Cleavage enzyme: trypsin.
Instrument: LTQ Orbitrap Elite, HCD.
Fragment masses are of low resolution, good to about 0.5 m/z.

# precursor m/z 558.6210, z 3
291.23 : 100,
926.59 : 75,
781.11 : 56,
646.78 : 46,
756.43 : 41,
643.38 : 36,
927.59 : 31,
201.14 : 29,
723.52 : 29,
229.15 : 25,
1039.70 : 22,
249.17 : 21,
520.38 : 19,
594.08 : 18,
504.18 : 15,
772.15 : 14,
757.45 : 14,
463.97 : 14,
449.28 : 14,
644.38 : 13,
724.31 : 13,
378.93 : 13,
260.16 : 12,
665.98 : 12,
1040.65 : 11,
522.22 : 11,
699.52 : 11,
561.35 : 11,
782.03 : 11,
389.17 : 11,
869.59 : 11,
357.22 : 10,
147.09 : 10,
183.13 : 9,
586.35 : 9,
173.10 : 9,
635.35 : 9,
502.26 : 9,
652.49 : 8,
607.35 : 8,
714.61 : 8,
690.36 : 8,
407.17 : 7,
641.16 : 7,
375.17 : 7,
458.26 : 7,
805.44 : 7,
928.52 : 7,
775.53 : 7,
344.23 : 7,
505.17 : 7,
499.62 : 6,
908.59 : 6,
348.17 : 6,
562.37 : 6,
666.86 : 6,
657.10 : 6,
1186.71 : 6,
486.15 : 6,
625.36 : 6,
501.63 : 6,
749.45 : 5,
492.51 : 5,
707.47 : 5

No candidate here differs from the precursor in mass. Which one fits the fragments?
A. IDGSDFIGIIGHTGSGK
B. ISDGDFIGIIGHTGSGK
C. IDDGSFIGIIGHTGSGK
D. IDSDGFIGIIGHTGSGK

IDDGSFIGIIGHTGSGK (C). How many b and y ions does each candidate match? 20 for A, 19 for B, 22 for C and 20 for D.

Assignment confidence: 0.99
Fragment annotation: 147.09: y1 +K, 291.23: y3 +SG, 348.17: y4 +G, 449.28: y5 +T, 586.35: y6 +H, 643.38: y7 +G, 756.43: y8 +I, 378.93: y8^2+, 869.59: y9 +I, 926.59: y10 +G, 463.97: y10^2+, 1039.70: y11 +I, 520.38: y11^2+, 1186.71: y12 +F, 594.08: y12^2+, 665.98: y14^2+ +GS, 723.52: y15^2+ +D, 781.11: y16^2+ +D, 229.15: b2 +ID, 344.23: b3 +D, 635.35: b6 +GSF, 805.44: b8 +IG, 625.36: y7-H2O, 908.59: y10-H2O, 657.10: y14-H2O^2+, 714.61: y15-H2O^2+, 772.15: y16-H2O^2+, 201.14: a2, 607.35: a6, 644.38: y7 13C, 757.45: y8 13C, 927.59: y10 13C, 1040.65: y11 13C